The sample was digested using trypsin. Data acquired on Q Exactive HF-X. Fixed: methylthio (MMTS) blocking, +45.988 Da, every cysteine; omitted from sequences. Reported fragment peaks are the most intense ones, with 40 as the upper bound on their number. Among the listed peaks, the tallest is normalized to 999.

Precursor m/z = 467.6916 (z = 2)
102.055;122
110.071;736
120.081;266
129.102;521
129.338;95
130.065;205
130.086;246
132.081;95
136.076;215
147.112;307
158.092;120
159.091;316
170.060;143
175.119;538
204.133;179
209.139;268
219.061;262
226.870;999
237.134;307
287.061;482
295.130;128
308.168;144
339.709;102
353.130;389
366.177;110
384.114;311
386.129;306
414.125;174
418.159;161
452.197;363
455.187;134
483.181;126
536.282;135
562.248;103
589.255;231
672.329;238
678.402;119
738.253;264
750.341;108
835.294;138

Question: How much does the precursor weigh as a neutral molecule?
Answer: 933.369 Da, obtained as 2 × (m/z − 1.00728).

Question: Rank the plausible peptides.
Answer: {"VPCHVCGK": 0.99}

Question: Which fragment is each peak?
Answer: y1 at 147.112 | y2 at 204.133 | y3 at 353.130 | y4 at 452.197 | y5 at 589.255 | y5^2 at 295.130 | y6 at 738.253 | y7 at 835.294 | y7^2 at 418.159 | b4 at 483.181 | y1-H2O at 129.102 | y1-NH3 at 130.086 | a4 at 455.187 | PCH internal at 384.114 | CHV internal at 386.129 | imm. H at 110.071

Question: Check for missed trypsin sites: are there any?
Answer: No site was missed.

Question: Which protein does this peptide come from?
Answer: Myc-associated zinc finger protein (MAZ, P56270), residues 392 to 399.